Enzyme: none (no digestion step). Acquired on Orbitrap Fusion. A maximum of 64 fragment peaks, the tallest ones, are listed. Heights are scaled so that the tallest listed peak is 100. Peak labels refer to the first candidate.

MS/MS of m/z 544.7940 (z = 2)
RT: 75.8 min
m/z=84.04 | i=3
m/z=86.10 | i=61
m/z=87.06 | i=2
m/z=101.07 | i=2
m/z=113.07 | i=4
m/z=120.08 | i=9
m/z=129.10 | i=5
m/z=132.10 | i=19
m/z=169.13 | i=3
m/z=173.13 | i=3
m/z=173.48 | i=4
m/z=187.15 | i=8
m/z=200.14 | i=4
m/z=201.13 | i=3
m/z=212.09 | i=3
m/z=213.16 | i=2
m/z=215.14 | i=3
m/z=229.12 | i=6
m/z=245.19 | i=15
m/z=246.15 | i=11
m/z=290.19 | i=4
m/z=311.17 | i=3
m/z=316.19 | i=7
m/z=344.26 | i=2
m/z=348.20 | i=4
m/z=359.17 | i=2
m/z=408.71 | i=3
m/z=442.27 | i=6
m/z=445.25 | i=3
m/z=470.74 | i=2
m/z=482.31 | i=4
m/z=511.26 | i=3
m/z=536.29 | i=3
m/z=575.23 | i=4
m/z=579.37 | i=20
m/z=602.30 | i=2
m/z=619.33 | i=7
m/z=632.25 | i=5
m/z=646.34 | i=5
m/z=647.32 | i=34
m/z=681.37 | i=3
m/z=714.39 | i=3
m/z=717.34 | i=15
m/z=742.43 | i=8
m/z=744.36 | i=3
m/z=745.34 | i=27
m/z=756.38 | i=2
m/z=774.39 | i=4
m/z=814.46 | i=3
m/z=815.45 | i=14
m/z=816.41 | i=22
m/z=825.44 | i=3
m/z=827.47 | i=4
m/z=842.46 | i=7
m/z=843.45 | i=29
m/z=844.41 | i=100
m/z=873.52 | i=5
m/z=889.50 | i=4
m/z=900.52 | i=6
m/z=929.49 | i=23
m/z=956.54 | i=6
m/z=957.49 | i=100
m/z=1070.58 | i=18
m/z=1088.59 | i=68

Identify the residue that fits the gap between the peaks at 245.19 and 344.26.
It works out to 99.07, which fits valine (V) (residue mass 99.07).

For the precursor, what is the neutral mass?
The neutral mass is 1087.573 Da, from (m/z − 1.00728) × 2.

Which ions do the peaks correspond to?
86.10 -> imm. L/I | 132.10 -> y1+ | 213.16 -> int(IV) | 245.19 -> y2+ | 344.26 -> y3+ | 536.29 -> parent-NH3++ | 575.23 -> b5+ | 632.25 -> b6+ | 717.34 -> a7+ | 745.34 -> b7+ | 816.41 -> a8+ | 844.41 -> b8+ | 900.52 -> y8+ | 929.49 -> a9+ | 957.49 -> b9+ | 1088.59 -> parent+

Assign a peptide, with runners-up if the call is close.
#1 GMDDRGIVIL	high, 95%

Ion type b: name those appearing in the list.
b5, b6, b7, b8 and b9.